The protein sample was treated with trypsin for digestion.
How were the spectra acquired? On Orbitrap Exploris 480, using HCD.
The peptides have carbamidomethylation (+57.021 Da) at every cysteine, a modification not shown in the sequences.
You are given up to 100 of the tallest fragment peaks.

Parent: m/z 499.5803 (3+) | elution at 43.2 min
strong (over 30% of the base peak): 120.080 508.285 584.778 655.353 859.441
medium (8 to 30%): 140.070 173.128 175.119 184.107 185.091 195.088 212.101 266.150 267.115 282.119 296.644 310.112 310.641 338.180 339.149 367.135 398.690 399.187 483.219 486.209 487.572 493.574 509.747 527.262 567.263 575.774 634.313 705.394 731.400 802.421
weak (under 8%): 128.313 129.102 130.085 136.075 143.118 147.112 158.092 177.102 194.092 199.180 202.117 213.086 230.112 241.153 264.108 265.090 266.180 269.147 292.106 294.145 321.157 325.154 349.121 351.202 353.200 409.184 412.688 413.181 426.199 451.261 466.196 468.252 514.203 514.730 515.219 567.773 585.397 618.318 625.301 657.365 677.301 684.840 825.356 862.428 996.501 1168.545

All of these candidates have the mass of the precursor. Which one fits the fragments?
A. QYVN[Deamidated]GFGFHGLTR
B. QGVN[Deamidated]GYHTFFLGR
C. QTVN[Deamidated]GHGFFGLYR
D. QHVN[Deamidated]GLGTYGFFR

Answer: C (QTVN[Deamidated]GHGFFGLYR).

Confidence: 0.99
Fragment matches:
584.778,y(10)++
859.441,y(7)
508.285,y(4)
655.353,y(5)
120.080,F immonium
802.421,y(6)
310.641,b(6)-H2O++
493.574,prec-H2O+++
339.149,b(7)-H2O++
175.119,y(1)
483.219,b(5)-H2O
527.262,y(9)++
338.180,y(2)
195.088,GH internal
310.112,N[Deamidated]GH internal
634.313,y(11)++
212.101,b(2)-H2O
367.135,N[Deamidated]GHG internal
412.688,b(8)-H2O++
136.075,Y immonium
825.356,b(8)-NH3
451.261,y(3)
1168.545,y(10)
677.301,b(7)-H2O
158.092,y(1)-NH3
213.086,b(2)-NH3
409.184,VN[Deamidated]GH internal
230.112,b(2)
684.840,y(12)++
321.157,y(2)-NH3
996.501,y(8)
514.730,b(10)-H2O++
426.199,b(4)-H2O
202.117,a(2)
413.181,b(8)-NH3++
515.219,b(10)-NH3++